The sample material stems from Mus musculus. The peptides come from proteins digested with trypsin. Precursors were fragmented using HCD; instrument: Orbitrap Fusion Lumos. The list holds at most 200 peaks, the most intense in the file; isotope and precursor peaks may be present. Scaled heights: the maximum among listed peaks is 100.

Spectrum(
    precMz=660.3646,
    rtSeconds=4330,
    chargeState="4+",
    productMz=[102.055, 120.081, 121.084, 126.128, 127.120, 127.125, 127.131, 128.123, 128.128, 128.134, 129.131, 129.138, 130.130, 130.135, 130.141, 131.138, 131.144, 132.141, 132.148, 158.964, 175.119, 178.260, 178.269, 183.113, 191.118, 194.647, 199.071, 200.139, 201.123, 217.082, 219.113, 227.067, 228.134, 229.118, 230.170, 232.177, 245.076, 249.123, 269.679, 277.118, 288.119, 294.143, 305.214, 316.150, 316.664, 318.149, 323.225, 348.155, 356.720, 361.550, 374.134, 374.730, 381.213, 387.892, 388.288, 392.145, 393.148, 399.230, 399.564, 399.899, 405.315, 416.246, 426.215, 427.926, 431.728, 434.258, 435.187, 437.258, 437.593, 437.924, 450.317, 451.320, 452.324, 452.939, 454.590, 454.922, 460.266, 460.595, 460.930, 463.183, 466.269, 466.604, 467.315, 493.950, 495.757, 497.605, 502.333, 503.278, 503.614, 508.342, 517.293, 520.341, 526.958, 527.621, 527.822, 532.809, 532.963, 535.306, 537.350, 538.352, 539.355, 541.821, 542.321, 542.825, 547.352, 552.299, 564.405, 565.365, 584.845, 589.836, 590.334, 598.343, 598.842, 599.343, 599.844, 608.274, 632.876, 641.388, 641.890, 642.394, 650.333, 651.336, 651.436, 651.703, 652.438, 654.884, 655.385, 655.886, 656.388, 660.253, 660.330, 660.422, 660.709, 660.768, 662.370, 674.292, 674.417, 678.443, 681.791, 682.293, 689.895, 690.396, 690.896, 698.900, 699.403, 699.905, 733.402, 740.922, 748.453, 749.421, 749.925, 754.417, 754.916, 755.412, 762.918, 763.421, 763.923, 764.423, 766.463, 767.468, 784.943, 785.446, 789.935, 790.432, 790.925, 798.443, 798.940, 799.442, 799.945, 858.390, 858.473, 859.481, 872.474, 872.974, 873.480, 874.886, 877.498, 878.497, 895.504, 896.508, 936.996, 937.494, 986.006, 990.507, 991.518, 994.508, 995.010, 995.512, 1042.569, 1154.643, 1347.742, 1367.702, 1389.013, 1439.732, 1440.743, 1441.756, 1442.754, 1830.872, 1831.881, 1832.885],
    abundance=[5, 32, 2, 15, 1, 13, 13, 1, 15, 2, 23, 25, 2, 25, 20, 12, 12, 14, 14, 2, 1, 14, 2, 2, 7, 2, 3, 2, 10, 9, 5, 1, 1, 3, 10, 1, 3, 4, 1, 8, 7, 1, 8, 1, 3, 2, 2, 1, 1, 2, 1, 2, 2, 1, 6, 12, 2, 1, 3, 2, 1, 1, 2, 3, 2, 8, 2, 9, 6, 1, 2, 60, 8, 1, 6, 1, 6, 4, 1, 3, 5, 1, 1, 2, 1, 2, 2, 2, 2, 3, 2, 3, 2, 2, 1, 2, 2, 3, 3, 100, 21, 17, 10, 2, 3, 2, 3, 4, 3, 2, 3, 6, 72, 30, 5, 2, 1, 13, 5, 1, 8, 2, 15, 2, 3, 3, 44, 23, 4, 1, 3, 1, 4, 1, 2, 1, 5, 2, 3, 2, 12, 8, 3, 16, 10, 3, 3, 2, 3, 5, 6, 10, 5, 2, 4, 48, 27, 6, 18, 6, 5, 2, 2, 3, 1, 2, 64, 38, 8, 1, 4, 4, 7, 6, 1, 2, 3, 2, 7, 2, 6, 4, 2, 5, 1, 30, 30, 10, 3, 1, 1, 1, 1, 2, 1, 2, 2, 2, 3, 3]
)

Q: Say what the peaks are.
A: y1 (451.320); y2 (538.352); y2²⁺ (269.679); y3 (651.436); y4 (766.463); y5 (895.504); y6 (1042.569); b1 (434.258); b2 (535.306); b3 (650.333); b4²⁺ (541.821); b5²⁺ (598.842); b6²⁺ (655.385); b7²⁺ (698.900); b8²⁺ (763.421); b9²⁺ (798.940); b10²⁺ (872.474); b11²⁺ (936.996); b12²⁺ (994.508); y2-H2O (520.341); y4-H2O (748.453); y4-H2O²⁺ (374.730); y5-H2O (877.498); b2-H2O (517.293); b5-H2O²⁺ (589.836); b5-NH3²⁺ (590.334); b7-H2O²⁺ (689.895); b8-H2O²⁺ (754.417); b9-H2O²⁺ (789.935); b9-NH3²⁺ (790.432); int. IS-H2O (183.113); int. AF-CO (191.118); int. TD-H2O (199.071); int. NI-CO (200.139); int. IS (201.123); int. TD (217.082); int. AF (219.113); int. ED-H2O (227.067); int. NI (228.134); int. DL (229.118); int. ED (245.076); int. FE-CO (249.123); int. FE (277.118); int. SEA (288.119); int. DLS (316.150); int. EAF (348.155); int. FED-H2O (374.134); int. FED (392.145); int. SEAF (435.187); int. AFED (463.183); int. K[TMTpro]N (547.352); imm E (102.055); imm F (120.081); cleaved tag (305.214); reporter (126.128); reporter (127.120); reporter (127.125); reporter (127.131); reporter (128.123); reporter (128.128); reporter (128.134); reporter (129.131); reporter (129.138); reporter (130.130); reporter (130.135); reporter (130.141); reporter (131.138); reporter (131.144); reporter (132.141); reporter (132.148); imm F iso1 (121.084); int. FED iso1 (393.148); y1 iso1 (452.324); y2 iso1 (539.355); b4²⁺ iso1 (542.321); b4²⁺ iso2 (542.825); b5²⁺ iso1 (599.343); b5²⁺ iso2 (599.844); b3 iso1 (651.336); y3 iso1 (652.438); b6²⁺ iso1 (655.886); b6²⁺ iso2 (656.388); b7-H2O²⁺ iso1 (690.396); b7-H2O²⁺ iso2 (690.896); b7²⁺ iso1 (699.403); b7²⁺ iso2 (699.905); b8-H2O²⁺ iso1 (754.916); b8-H2O²⁺ iso2 (755.412); b8²⁺ iso1 (763.923); b8²⁺ iso2 (764.423); y4 iso1 (767.468); b9²⁺ iso1 (799.442); b9²⁺ iso2 (799.945); b10²⁺ iso1 (872.974); b10²⁺ iso2 (873.480); y5-H2O iso1 (878.497); y5 iso1 (896.508); b11²⁺ iso1 (937.494); b12²⁺ iso1 (995.010); b12²⁺ iso2 (995.512)

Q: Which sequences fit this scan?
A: [TMTpro]-ETDK[TMTpro]NISEAFEDLSK[TMTpro] (0.99)

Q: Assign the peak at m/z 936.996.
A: m/z 936.996 corresponds to b11²⁺, i.e. the first 11 residues (ETDKNISEAFE), charge 2+.

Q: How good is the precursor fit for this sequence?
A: The mass error is -1.0 ppm, as the calculated m/z is 660.3653.

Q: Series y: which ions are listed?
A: y1, y2, y3, y4, y5 and y6.